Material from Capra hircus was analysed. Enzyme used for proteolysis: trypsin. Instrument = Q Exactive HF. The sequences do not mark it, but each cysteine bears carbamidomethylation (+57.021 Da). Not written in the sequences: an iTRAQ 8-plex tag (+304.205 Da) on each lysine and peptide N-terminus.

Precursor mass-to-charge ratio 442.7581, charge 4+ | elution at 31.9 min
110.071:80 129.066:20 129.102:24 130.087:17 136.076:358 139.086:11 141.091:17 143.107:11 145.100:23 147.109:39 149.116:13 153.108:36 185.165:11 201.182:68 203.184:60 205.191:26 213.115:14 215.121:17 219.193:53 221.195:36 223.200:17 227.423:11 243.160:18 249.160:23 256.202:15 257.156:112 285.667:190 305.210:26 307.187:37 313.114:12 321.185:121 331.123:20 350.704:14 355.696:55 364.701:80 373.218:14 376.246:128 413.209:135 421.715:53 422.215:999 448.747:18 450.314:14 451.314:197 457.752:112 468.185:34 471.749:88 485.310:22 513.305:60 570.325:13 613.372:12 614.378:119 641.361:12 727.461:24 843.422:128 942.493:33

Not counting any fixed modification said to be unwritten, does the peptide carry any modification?
No, there is none to report.

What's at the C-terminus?
Lysine [K].

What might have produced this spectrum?
- AHGASDVVLYK | 0.99

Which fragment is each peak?
m/z 451.31: y1
m/z 614.38: y2
m/z 727.46: y3
m/z 376.25: b1
m/z 513.31: b2
m/z 257.16: b2^2
m/z 570.33: b3
m/z 285.67: b3^2
m/z 641.36: b4
m/z 321.19: b4^2
m/z 364.70: b5^2
m/z 843.42: b6
m/z 422.22: b6^2
m/z 942.49: b7
m/z 471.75: b7^2
m/z 355.70: b5-H2O^2
m/z 413.21: b6-H2O^2
m/z 485.31: a2
m/z 613.37: a4
m/z 129.07: int GA
m/z 331.12: int GASD
m/z 110.07: H immonium
m/z 136.08: Y immonium
m/z 305.21: intact tag